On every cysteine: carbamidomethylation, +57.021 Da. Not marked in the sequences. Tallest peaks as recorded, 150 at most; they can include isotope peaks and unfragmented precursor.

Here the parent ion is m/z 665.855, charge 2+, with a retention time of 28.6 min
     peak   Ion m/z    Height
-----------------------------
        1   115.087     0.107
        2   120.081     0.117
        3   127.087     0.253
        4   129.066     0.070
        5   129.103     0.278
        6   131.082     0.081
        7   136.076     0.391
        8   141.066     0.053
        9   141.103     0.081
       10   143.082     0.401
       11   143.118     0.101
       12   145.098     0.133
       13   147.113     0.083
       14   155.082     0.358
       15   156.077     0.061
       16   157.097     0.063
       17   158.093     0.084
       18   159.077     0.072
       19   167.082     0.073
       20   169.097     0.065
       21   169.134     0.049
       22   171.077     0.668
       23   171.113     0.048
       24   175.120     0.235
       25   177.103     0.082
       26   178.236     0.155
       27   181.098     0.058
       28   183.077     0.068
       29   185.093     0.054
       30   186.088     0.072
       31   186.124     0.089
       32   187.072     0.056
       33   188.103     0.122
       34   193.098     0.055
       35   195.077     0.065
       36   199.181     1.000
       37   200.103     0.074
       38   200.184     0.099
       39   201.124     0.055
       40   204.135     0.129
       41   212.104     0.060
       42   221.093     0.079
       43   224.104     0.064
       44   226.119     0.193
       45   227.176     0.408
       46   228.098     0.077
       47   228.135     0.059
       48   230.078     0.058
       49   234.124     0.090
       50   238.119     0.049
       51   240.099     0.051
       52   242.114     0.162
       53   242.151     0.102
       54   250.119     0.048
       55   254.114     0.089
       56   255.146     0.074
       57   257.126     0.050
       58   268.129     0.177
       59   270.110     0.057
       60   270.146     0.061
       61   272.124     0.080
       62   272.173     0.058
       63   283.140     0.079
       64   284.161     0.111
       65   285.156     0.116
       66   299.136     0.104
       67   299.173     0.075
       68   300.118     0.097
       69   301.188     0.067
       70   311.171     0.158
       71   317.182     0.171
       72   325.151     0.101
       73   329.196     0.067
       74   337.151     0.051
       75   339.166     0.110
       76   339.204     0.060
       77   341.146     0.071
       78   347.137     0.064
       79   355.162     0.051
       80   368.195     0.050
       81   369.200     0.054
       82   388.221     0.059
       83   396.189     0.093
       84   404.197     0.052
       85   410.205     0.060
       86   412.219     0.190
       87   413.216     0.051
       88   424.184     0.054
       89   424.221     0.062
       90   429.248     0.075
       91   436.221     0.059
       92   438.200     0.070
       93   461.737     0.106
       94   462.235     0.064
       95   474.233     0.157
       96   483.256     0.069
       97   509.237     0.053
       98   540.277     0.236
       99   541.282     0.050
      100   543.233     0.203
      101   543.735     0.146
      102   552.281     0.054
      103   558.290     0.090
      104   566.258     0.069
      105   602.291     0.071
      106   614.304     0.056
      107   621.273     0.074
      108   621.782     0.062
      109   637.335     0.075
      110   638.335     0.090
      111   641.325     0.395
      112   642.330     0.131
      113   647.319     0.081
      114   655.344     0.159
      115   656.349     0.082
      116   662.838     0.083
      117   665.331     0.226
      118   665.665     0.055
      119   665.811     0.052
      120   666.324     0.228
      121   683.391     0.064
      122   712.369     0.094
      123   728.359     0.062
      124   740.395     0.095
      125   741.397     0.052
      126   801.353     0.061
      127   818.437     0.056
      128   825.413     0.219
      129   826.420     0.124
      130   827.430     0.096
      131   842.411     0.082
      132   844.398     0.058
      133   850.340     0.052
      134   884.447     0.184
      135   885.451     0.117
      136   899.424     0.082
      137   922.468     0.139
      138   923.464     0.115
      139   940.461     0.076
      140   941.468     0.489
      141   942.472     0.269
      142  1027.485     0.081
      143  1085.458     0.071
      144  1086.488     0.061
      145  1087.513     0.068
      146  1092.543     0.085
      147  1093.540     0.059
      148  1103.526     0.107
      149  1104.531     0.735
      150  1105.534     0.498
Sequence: IIYGGSVTGATCK[Label:2H(4)] [near certain]
Formula: C57H91[2H]4N15O19S
Cleavages seen: 9 of 12
Protein match: Triosephosphate isomerase (TPI1, P60174)
Protein positions: 207-219
Order taken from the database: G5-S6, C12-K13
Peak annotations: 136.076 [imm(Y)] | 199.181 [a2] | 200.184 [a2 isotope] | 227.176 [b2] | 311.171 [y2] | 412.219 [y3] | 429.248 [b4-H2O] | 483.256 [y4] | 540.277 [y5] | 541.282 [y5 isotope] | 641.325 [y6] | 642.330 [y6 isotope] | 740.395 [y7] | 741.397 [y7 isotope] | 884.447 [y9] | 885.451 [y9 isotope] | 941.468 [y10] | 942.472 [y10 isotope] | 1087.513 [y11-NH3] | 1104.531 [y11] | 1105.534 [y11 isotope]

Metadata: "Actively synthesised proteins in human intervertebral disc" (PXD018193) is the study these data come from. Taxon: Homo sapiens. Recorded for this sample: material: annulus fibrosus; clinical group: adolescent idiopathic scoliosis (young, non-degenerated); treatment: ex vivo explant culture with heavy arginine and lysine in hypoxia (1% oxygen); time: 7 days; medium: arginine- and lysine-free alpha-MEM with 10% dialysed FBS, Arg6 and Lys4. Digestion was done with trypsin. MS instrument: Orbitrap Fusion Lumos | fragmentation: HCD.